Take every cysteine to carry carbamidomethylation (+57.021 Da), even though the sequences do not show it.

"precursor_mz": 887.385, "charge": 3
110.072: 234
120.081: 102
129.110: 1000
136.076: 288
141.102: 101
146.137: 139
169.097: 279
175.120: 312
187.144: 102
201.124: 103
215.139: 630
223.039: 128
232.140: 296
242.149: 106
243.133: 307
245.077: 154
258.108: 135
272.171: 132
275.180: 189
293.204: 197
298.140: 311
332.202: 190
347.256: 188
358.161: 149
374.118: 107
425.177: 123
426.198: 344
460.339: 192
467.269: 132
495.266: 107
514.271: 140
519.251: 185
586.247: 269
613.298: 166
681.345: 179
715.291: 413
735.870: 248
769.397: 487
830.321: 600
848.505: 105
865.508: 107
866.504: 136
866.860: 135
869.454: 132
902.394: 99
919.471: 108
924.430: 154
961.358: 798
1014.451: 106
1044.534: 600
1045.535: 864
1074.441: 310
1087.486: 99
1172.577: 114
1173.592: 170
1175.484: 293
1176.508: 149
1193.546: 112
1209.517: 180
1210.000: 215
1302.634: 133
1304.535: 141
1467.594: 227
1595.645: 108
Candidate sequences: {"LEDEEQLAHQYETIMDECGHGR": "99%"}
Formula: C109H166N32O42S2; Calculated monoisotopic mass: 2659.1279 Da; Observed mass: 2659.133 Da
Marked peaks:
m/z 961.36: y8
m/z 215.14: a2
m/z 830.32: y7
m/z 715.29: y6
m/z 175.12: y1
m/z 1074.44: y9
m/z 243.13: b2
m/z 232.14: y2
m/z 1175.48: y10
m/z 136.08: immonium Y
m/z 586.25: y5
m/z 110.07: immonium H
m/z 1467.59: y12
m/z 1209.52: y20²⁺
m/z 245.08: internal ED
m/z 1176.51: b10-NH3
m/z 358.16: b3
m/z 1304.54: y11
m/z 258.11: internal EQ
m/z 866.86: y14²⁺
m/z 1193.55: b10
m/z 1595.65: y13
m/z 374.12: internal EDE
m/z 242.15: internal QL
m/z 1014.45: y17-NH3²⁺
m/z 1087.49: y18²⁺

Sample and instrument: Sample origin: Homo sapiens. Postmortem brain regions affected in the limbic stage of Alzheimer's disease (Braak III-IV) were compared with control brains by global proteomics, acetylation stoichiometry and phosphoproteomics. The regions are total hippocampus, CA1, entorhinal cortex and perirhinal cortex. Only 7 runs are deposited here, all from Alzheimer's disease tissue, mostly phosphoproteome runs. Proteins were cut into peptides with trypsin. Instrument: Q Exactive HF (fragmentation by HCD).